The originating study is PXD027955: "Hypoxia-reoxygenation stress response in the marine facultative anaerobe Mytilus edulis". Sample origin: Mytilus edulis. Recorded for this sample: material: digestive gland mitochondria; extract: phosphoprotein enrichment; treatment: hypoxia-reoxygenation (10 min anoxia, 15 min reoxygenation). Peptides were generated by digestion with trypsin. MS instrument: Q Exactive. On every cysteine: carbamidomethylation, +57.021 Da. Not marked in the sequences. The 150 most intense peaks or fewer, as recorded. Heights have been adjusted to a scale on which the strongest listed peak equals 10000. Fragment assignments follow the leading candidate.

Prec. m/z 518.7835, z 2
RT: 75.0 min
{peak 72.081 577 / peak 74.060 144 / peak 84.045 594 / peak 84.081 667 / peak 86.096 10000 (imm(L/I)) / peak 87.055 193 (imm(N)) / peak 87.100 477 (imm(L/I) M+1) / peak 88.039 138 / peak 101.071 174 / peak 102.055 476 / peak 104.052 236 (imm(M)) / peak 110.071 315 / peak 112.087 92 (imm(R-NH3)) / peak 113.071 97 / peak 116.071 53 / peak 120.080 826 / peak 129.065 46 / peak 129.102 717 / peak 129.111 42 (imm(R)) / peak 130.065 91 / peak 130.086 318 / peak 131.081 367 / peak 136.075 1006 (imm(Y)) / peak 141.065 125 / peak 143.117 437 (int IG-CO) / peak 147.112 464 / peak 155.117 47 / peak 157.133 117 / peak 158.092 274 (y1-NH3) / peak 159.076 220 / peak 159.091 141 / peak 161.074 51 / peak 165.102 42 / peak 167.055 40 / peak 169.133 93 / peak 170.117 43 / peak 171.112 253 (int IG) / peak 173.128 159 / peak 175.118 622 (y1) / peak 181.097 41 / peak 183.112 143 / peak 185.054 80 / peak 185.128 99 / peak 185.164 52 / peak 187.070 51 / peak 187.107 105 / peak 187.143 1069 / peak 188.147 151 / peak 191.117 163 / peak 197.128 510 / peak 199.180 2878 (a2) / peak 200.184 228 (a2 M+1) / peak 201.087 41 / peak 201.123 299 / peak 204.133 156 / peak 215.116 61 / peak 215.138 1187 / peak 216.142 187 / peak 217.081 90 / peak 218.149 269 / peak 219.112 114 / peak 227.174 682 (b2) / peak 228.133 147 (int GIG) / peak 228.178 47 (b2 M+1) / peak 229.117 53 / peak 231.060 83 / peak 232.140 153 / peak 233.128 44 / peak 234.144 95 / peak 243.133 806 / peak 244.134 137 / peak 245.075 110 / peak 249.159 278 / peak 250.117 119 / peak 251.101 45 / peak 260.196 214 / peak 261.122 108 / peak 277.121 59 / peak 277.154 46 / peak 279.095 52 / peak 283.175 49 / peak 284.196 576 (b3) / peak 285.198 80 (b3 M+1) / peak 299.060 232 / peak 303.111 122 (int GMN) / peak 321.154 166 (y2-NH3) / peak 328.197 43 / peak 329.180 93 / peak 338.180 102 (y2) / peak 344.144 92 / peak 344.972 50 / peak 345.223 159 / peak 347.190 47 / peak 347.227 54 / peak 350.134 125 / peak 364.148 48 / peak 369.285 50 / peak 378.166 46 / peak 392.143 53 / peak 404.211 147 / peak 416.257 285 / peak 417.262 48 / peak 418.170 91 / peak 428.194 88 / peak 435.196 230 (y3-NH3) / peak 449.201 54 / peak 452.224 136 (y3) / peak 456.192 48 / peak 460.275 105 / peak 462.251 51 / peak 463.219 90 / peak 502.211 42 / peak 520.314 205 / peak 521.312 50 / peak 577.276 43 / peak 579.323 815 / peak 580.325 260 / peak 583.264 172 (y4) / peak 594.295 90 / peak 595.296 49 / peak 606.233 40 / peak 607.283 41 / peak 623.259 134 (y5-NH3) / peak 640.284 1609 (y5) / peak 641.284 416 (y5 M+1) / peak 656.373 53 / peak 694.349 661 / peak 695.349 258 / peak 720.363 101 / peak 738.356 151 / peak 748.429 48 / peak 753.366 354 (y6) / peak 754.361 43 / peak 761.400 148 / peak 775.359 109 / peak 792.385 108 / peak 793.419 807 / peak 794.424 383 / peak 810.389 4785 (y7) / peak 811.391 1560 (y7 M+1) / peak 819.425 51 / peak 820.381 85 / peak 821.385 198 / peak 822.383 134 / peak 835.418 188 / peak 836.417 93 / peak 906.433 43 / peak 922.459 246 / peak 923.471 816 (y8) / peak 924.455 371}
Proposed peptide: IIGIGMNYR
Confidence in the match: 99%
Other possibilities: none
Chemical formula: C46H77N13O12S; Precursor error: -1.0 ppm; Share of listed intensity explained: 56%; Backbone bonds with an ion: 8 of 8; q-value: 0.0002; Precursor neutral mass: 1035.552 Da; Residues the ladder does not order: none